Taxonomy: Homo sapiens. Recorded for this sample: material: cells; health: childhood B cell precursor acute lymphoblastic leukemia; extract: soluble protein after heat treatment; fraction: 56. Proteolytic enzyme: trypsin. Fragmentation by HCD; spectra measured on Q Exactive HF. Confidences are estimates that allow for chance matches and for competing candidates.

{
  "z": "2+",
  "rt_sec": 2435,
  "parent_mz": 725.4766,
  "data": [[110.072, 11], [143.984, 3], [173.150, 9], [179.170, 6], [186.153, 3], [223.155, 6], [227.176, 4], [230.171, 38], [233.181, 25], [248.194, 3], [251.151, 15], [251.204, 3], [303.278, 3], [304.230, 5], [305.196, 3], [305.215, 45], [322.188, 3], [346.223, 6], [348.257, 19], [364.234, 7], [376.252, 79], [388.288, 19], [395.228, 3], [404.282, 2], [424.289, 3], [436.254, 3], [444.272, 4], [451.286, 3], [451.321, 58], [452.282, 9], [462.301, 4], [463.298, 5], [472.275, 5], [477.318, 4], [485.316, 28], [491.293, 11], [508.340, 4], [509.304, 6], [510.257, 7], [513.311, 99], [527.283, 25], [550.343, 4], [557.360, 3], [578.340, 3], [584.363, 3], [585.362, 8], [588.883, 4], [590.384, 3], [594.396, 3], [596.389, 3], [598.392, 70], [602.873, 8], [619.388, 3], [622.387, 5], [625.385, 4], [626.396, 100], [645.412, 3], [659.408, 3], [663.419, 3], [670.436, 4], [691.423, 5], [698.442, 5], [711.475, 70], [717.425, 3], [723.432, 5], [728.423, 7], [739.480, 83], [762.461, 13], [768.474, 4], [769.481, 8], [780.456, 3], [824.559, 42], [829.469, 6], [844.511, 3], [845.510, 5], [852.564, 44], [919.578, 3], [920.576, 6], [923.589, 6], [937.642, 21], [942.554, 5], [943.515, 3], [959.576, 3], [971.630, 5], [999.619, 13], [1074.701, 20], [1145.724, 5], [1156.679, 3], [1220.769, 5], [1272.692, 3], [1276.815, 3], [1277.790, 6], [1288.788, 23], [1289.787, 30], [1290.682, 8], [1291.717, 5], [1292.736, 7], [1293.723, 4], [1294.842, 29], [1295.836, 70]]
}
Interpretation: [TMTpro]-AHLILFK[TMTpro]
Match confidence: high
Calculated mass: 1448.9365 Da | Mass error: +1.5 ppm | Intensity explained: 58% | Bonds covered: 6 of 6 | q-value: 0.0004 | Precursor neutral mass: 1448.939 Da
Fragment ions:
- 110.07: H immonium
- 223.16: internal-HL-CO
- 227.18: internal-LI
- 251.15: internal-HL
- 305.22: cleaved tag
- 348.26: a1
- 364.23: internal-HLI
- 376.25: b1
- 451.32: y1
- 477.32: internal-HLIL
- 485.32: a2
- 513.31: b2
- 598.39: y2
- 626.40: b3
- 711.48: y3
- 739.48: b4
- 824.56: y4
- 852.56: b5
- 937.64: y5
- 1074.70: y6